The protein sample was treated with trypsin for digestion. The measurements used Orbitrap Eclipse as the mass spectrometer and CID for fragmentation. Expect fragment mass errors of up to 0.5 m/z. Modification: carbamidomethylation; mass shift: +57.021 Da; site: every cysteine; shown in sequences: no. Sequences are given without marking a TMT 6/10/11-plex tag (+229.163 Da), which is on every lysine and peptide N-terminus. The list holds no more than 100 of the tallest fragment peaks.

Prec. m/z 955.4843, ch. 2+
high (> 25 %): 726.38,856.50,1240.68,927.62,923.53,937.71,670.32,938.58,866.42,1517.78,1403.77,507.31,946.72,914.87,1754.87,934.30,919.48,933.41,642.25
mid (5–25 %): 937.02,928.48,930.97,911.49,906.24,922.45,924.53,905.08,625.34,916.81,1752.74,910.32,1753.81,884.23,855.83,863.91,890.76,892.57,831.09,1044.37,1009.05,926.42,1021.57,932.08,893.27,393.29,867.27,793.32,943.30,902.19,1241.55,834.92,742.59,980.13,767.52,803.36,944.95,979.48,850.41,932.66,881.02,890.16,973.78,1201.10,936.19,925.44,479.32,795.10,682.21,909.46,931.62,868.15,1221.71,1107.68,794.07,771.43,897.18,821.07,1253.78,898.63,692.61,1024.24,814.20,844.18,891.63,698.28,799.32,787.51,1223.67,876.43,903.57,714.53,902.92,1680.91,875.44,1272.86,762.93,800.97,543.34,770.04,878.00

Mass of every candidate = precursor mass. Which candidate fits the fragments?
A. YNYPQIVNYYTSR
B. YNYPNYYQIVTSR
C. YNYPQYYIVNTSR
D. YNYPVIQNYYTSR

D, that is, YNYPVIQNYYTSR. b and y ions that find a matching peak: 11 for A, 10 for B, 8 for C and 14 for D.

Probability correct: 0.99
Labelled peaks:
| m/z | ion |
|---|---|
| 803.36 | y6 |
| 1240.68 | y10 |
| 1403.77 | y11 |
| 1517.78 | y12 |
| 393.29 | b1 |
| 507.31 | b2 |
| 670.32 | b3 |
| 767.52 | b4 |
| 866.42 | b5 |
| 979.48 | b6 |
| 1107.68 | b7 |
| 1221.71 | b8 |
| 1223.67 | y10-17 |
| 479.32 | a2 |
| 946.72 | parent-18^2 |
| 867.27 | b5 13C |
| 1241.55 | y10 13C |